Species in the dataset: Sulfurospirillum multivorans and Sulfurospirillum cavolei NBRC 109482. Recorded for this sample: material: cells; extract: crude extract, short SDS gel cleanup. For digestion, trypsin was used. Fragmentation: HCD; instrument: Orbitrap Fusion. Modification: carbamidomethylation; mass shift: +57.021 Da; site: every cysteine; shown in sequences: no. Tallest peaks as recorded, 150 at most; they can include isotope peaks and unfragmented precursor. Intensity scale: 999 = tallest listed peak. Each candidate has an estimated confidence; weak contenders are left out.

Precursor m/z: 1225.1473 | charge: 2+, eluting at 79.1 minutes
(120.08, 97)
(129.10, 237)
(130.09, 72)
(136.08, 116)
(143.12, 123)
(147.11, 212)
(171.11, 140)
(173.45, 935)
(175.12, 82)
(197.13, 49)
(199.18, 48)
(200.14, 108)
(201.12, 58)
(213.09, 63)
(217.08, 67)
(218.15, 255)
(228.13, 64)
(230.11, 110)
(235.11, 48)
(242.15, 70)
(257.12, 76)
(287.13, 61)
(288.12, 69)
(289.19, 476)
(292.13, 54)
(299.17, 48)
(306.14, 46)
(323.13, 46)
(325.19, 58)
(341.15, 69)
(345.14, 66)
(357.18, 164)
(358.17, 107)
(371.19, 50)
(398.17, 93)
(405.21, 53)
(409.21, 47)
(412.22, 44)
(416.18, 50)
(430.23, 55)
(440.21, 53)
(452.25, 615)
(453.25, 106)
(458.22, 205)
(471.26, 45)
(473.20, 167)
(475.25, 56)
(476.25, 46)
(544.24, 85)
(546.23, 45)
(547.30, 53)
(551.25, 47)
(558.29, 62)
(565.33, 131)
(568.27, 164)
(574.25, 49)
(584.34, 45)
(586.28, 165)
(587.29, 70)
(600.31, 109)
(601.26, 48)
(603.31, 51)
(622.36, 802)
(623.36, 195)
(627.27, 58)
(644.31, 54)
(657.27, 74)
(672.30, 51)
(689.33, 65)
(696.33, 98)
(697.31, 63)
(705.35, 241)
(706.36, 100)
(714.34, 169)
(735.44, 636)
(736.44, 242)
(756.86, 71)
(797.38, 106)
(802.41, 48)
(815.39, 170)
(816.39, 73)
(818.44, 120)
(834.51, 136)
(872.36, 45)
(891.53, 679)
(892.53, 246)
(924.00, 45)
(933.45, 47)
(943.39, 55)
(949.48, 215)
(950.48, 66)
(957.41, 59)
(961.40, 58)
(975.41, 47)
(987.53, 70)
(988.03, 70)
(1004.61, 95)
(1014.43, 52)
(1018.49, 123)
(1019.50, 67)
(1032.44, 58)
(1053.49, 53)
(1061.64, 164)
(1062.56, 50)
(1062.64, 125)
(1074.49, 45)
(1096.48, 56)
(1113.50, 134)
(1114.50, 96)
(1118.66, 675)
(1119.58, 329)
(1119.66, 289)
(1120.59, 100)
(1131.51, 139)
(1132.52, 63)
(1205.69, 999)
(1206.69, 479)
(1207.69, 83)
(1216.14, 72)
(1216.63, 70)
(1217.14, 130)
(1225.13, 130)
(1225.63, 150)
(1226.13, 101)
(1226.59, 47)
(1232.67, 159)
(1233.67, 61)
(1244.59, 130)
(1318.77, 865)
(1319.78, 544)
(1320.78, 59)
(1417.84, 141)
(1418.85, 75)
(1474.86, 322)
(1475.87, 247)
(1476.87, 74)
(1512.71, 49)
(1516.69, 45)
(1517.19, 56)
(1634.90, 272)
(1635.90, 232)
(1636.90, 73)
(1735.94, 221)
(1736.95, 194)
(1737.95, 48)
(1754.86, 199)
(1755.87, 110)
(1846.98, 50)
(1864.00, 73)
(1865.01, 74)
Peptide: GIADTQQTCGVLSGGIGVLGLYAAK
Confidence: high, 99%
PTMs: only the fixed ones
Theoretical neutral mass: 2448.2683 Da
Mass error: +4.8 ppm
Cleavages seen: 23 of 24
Protein match: Redox-active protein (SMUL_2097, A0AA86AP79)
Protein positions: 47-71
Protein's organism: Sulfurospirillum multivorans
Residues whose order the peaks leave open: G1-I2
Identified fragments:
- y13, 1205.69
- y14, 1318.77
- y6, 622.36
- y9, 891.53
- y12, 1118.66
- y7, 735.44
- y4, 452.25
- y14 iso1, 1319.78
- y13 iso1, 1206.69
- y3, 289.19
- y16, 1474.86
- y12 iso1, 1119.66
- y17, 1634.90
- y2, 218.15
- y16 iso1, 1475.87
- y9 iso1, 892.53
- y7 iso1, 736.44
- y1-H2O, 129.10
- y17 iso1, 1635.90
- y18, 1735.94
- y1, 147.11
- b5, 458.22
- y6 iso1, 623.36
- y18 iso1, 1736.95
- b8, 815.39
- b7, 714.34
- DTQQ internal, 473.20
- b6, 586.28
- b4, 357.18
- b6-H2O, 568.27
- y11, 1061.64
- p++ iso1, 1225.63
- y15, 1417.84
- b2, 171.11
- b11, 1131.51
- y8, 834.51
- b11-H2O, 1113.50
- y5, 565.33
- b12, 1244.59
- p++, 1225.13
- p-H2O++ iso2, 1217.14
- y11 iso1, 1062.64
- a2, 143.12
- imm Y, 136.08
- TQ internal, 230.11
- y2-H2O, 200.14
- TQQ internal, 358.17
- y4 iso1, 453.25
- b8-H2O, 797.38
- p++ iso2, 1226.13
- b7-H2O, 696.33
- b11-H2O iso1, 1114.50
- y10, 1004.61
- y13 iso2, 1207.69
- QQ internal, 257.12
- y15 iso1, 1418.85
- y19 iso1, 1865.01
- y16 iso2, 1476.87
- b8 iso1, 816.39
- y19, 1864.00
- y17 iso2, 1636.90
- y1-NH3, 130.09
- p-H2O++, 1216.14
- b6 iso1, 587.29
- y20-H2O++ iso1, 988.03
- p-H2O++ iso1, 1216.63
- y20-H2O++, 987.53
- b3, 242.15
- ADT internal, 288.12
- DT internal, 217.08
- DTQ internal, 345.14
- GGI internal, 228.13
- b7-NH3, 697.31
- b11 iso1, 1132.52
- a6, 558.29
- y14 iso2, 1320.78
- b9-H2O, 957.41
- b10, 1032.44
- y2-NH3, 201.12
- a5, 430.23
- b5-H2O, 440.21
- GLYA internal, 405.21
- b10-H2O, 1014.43
- ADTQ internal, 416.18
- y19-NH3, 1846.98
- y18 iso2, 1737.95
- YA internal, 235.11
- b9, 975.41
- YAA internal, 306.14
- y19-NH3++, 924.00